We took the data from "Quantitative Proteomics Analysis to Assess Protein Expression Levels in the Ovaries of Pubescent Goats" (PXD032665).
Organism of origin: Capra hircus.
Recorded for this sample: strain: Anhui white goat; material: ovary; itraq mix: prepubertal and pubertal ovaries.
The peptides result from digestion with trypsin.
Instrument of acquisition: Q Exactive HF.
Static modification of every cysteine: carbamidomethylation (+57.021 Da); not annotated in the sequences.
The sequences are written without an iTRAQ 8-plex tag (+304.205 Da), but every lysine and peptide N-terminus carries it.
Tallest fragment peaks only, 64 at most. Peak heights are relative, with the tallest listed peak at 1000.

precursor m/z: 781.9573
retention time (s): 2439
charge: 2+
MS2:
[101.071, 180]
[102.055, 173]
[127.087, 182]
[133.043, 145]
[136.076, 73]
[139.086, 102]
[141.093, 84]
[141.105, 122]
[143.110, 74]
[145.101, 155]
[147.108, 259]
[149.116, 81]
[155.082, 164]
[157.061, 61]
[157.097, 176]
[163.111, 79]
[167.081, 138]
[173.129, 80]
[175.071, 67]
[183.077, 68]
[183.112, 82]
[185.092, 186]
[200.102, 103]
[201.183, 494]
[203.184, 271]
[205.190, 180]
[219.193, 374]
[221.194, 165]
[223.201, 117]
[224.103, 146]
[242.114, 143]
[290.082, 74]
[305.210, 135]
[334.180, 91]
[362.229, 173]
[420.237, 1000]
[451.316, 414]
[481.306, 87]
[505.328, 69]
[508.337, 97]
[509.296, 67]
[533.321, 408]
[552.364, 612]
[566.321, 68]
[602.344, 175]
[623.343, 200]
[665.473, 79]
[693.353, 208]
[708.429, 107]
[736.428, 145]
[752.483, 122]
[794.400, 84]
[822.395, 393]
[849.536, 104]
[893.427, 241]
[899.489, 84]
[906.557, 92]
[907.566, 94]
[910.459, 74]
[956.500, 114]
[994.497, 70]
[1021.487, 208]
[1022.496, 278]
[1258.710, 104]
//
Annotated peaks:
451.316: y1 +K
508.337: y2 +G
362.229: b1 +G
509.296: b2 +F
566.321: b3 +G
623.343: b4 +G
736.428: b5 +I
899.489: b6 +Y
481.306: a2
708.429: a5
136.076: Imm-Y
305.210: cleaved tag
Best match: GFGGIYGVGK
Confidence: strong, 90%
Share of listed intensity explained: 15%
Observed mass: 1561.900 Da
Probable second peptide in the scan: DICEAQVNSLGPSITK, charge 3, m/z 780.76; its peaks: b2 533.321, y2 552.364, b3 693.353, y4 752.483, b4 822.395, y5 849.536, b5 893.427, y6 906.557, b6 1021.487